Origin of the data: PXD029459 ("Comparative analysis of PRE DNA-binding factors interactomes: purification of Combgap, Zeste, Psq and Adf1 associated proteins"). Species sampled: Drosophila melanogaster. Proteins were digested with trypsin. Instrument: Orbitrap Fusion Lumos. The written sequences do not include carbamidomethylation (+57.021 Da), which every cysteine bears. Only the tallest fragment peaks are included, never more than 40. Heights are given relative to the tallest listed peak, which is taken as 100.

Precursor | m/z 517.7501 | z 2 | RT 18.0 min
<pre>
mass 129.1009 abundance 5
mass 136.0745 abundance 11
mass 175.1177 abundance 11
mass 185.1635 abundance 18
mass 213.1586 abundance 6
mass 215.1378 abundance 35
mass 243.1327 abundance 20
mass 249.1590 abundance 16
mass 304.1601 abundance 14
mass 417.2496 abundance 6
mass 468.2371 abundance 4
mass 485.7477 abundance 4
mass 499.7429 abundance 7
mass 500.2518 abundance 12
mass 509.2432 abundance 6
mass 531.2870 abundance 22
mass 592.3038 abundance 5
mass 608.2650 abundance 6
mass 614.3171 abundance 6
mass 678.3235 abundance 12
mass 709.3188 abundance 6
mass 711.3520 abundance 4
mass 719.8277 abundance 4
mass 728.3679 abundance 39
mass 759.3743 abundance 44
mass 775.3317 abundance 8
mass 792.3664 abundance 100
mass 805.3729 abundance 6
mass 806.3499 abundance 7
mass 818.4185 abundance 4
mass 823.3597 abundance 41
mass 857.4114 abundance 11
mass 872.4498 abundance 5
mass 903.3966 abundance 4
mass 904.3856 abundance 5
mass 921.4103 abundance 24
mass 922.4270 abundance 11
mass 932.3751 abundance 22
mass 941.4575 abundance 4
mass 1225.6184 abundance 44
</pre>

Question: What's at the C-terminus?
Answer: R, arginine.

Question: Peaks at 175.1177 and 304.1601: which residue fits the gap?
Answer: Observed 129.0424, residue mass 129.0426, matched to glutamate (E).

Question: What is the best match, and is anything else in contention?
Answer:
1. LENM[Oxidation]NLER, 99%

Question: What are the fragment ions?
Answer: 175.12 [y1] | 215.14 [a2] | 243.13 [b2] | 304.16 [y2] | 417.25 [y3] | 485.75 [parent-CH4SO++] | 509.24 [parent-NH3++] | 531.29 [y4] | 678.32 [y5] | 728.37 [y6-CH4SO] | 775.33 [y6-NH3] | 792.37 [y6] | 857.41 [y7-CH4SO] | 903.40 [y7-H2O] | 904.39 [y7-NH3] | 921.41 [y7]

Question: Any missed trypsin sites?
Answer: There are none.

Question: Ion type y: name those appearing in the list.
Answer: y1, y2, y3, y4, y5, y6 and y7.

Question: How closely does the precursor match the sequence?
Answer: Calculated m/z 517.7504 implies an error of -0.6 ppm.

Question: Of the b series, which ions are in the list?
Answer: b2.